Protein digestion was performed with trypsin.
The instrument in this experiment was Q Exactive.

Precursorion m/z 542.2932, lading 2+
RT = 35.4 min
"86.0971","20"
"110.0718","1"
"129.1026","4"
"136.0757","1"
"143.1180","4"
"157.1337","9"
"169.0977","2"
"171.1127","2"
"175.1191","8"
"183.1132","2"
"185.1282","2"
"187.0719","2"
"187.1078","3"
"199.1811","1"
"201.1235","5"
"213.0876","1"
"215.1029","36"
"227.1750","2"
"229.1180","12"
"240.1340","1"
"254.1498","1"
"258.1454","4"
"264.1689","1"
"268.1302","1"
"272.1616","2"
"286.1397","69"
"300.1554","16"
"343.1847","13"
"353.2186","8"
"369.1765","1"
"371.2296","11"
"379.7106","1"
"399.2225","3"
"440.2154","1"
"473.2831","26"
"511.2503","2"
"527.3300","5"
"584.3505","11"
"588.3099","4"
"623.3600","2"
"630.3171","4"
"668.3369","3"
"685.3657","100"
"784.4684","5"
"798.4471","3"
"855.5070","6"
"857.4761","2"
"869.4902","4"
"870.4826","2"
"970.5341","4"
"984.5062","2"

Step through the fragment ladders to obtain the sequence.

At charge 2+, a precursor m/z of 542.2932 gives a neutral mass of 1082.572 Da.

y ions, from the C-terminus, starting at water plus a proton (19.018):
y1 175.1191: +156.1013 = R
y 473.2831: +298.1640 = unidentified residues
y 588.3099: +115.0268 = D
y 685.3657: +97.0558 = P
y 798.4471: +113.0814 = L/I
y 869.4902: +71.0431 = A
y 984.5062: +115.0160 = D
Subtract the last y ion from the whole peptide (MH+): 99.07 = V

b-ion series, N-terminus onward, starting at 1.007 (a proton):
b2 215.1029: +214.0956 = a gap that could be D + V
b3 286.1397: +71.0368 = A
b4 399.2225: +113.0828 = L/I

Result: VDALPD{298.1640}R, incomplete where a mass is shown. Mass does not tell L from I, so L stands for either.

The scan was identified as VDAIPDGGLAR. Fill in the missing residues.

- GGLA: calculated 298.164, observed 298.1640
Whole peptide: calculated 1082.572 Da, measured 1082.572.

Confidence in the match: 0.99
Fragment ions: y7+ 685.3657; b3+ 286.1397; b2+ 215.1029; y5+ 473.2831; imm L/I 86.0971; y7++ 343.1847; a4+ 371.2296; internal-AI-CO 157.1337; y1+ 175.1191; y9+ 869.4902; y6+ 588.3099; a3+ 258.1454; internal-GL-CO 143.1180; a2+ 187.1078; y8+ 798.4471; b4+ 399.2225; internal-DA 187.0719; y10+ 984.5062; internal-AI 185.1282; internal-GL 171.1127; internal-PDGGLA 511.2503; b3-H2O+ 268.1302; internal-PD 213.0876; internal-PDGGL 440.2154
Looks chimeric with: IDAVTGPAALR/2 at m/z 542.31, with b2+ 229.1180; b3+ 300.1554; y5+ 527.3300; y6+ 584.3505; y8+ 784.4684; y9+ 855.5070; y10+ 970.5341